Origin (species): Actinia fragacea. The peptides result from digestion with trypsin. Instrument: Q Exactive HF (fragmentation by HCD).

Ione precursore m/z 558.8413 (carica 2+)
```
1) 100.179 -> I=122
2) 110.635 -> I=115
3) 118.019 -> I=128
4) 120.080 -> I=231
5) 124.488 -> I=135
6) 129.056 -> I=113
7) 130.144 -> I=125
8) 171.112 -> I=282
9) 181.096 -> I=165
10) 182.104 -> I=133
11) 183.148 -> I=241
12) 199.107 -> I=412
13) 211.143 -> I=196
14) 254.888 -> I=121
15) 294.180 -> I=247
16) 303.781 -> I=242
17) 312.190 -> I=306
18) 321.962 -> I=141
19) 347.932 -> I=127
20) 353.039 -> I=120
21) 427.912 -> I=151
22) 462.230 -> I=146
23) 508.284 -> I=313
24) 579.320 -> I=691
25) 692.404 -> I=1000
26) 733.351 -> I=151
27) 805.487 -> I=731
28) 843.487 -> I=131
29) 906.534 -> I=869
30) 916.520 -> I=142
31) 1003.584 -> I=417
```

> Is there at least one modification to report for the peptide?
Modifications to report: none.

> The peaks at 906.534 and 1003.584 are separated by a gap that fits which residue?
Observed difference: 97.050. Matching residue: proline (P). Residue mass: 97.053.

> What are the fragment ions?
120.08 = imm(F), 171.11 = internal PT-28, 181.10 = internal PT-18, 183.15 = a2, 199.11 = internal PT, 211.14 = b2, 294.18 = b3-18, 312.19 = b3, 508.28 = y4, 579.32 = y5, 692.40 = y6, 805.49 = y7, 906.53 = y8, 1003.58 = y9

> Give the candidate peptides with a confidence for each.
IPTIIAFVSR
ID confidence: very strong

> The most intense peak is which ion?
At m/z 692.404 the ion is y6, which denotes the last 6 residues (IAFVSR), charge 1+.

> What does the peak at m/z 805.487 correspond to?
Ion: y7. m/z: 805.487. Corresponds to the last 7 residues (IIAFVSR), charge 1+.

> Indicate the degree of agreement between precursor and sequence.
Theoretical m/z = 558.8424, thus error = -2.0 ppm.